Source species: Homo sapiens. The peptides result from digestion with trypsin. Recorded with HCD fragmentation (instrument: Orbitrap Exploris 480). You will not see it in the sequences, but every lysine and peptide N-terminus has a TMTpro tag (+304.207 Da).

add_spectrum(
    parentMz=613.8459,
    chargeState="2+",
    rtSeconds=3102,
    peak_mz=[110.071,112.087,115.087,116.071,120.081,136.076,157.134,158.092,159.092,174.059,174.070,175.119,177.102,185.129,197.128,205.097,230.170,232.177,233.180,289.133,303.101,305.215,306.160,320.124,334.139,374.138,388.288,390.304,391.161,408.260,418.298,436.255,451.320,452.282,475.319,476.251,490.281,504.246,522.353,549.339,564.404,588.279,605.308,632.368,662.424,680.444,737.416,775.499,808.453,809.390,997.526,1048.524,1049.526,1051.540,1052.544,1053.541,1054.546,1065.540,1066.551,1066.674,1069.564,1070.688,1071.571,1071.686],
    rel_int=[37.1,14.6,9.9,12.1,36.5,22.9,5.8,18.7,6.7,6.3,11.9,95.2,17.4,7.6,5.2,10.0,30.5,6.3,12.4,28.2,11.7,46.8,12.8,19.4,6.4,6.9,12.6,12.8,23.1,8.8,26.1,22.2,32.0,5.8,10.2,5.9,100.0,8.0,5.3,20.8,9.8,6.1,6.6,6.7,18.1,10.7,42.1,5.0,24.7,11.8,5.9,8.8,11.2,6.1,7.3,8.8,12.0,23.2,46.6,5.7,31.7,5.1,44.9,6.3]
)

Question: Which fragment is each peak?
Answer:
* 112.087 = imm(R-NH3)
* 120.081 = imm(F)
* 158.092 = y1-NH3
* 175.119 = y1
* 289.133 = y2-NH3
* 305.215 = whole tag
* 306.160 = y2
* 320.124 = int. GFD
* 334.139 = int. FDA
* 390.304 = a1
* 391.161 = int. GFDA
* 418.298 = b1
* 475.319 = b2
* 490.281 = y4
* 588.279 = y5-NH3
* 605.308 = y5
* 737.416 = b4
* 808.453 = b5
* 809.390 = y7

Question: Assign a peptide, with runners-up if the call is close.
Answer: {"IGFDAIMR": "high, 99%"}

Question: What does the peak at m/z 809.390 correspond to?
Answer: At m/z 809.390 the ion is y7, which denotes the last 7 residues (GFDAIMR), charge 1+.

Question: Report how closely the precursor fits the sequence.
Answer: A theoretical m/z of 613.8480 puts the error at -3.4 ppm.

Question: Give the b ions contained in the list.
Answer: b1, b2, b4 and b5.

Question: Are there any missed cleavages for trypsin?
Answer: It has none.